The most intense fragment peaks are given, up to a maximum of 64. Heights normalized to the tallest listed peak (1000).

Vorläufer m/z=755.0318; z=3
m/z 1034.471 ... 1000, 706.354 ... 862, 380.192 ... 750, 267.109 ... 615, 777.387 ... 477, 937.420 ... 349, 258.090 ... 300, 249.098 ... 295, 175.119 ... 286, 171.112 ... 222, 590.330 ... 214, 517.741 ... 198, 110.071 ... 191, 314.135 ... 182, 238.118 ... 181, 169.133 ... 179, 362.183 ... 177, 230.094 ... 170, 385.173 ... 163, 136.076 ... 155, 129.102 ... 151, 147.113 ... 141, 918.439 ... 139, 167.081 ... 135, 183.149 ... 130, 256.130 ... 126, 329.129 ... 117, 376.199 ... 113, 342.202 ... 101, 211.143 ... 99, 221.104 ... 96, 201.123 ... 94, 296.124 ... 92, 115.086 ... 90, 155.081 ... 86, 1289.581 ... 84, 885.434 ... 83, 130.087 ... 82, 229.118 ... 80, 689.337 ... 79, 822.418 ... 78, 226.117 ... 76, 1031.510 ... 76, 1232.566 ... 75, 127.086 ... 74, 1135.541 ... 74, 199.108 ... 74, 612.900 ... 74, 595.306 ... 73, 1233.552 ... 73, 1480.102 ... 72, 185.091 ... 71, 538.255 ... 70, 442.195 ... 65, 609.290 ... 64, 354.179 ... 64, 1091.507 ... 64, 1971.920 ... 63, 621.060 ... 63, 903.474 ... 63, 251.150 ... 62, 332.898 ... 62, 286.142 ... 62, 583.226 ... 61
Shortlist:
  EHLPLPSEAGPTPC[Carbamidomethyl]APASFER, 0.99
Mods: carbamidomethylation on C14; Elemental formula: C99H151N27O32S; Intensity explained: 80%; Backbone bonds with an ion: 15 of 20; Observed mass: 2262.074 Da
Assigned peaks: 1034.471 = y9; 706.354 = y6; 380.192 = b3; 267.109 = b2; 777.387 = y7; 937.420 = y8; 258.090 = int(PC[Carbamidomethyl]); 249.098 = b2-18; 175.119 = y1; 171.112 = int(PT-28); 590.330 = b5; 517.741 = y9^2; 110.071 = immonium H; 314.135 = int(PSE); 238.118 = int(GPT-18); 362.183 = b3-18; 230.094 = int(PC[Carbamidomethyl]-28); 385.173 = int(PSEA); 167.081 = int(PS-18); 183.149 = int(LP-28); 256.130 = int(GPT); 329.129 = int(PC[Carbamidomethyl]A); 211.143 = int(LP); 296.124 = int(PSE-18); 155.081 = int(GP); 1289.581 = y12; 885.434 = b8-18; 689.337 = y6-17; 226.117 = y3^2; 1031.510 = b10; 1232.566 = y11; 127.086 = int(GP-28); 1135.541 = y10; 199.108 = int(PT); 595.306 = int(PLPSEA); 185.091 = int(PS); 538.255 = y4; 442.195 = int(PSEAG); 609.290 = y5; 903.474 = b8; 251.150 = int(HL)

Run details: Sample conditions: run type: standard. Spectra were acquired by HCD fragmentation. The peptides are synthetic standards.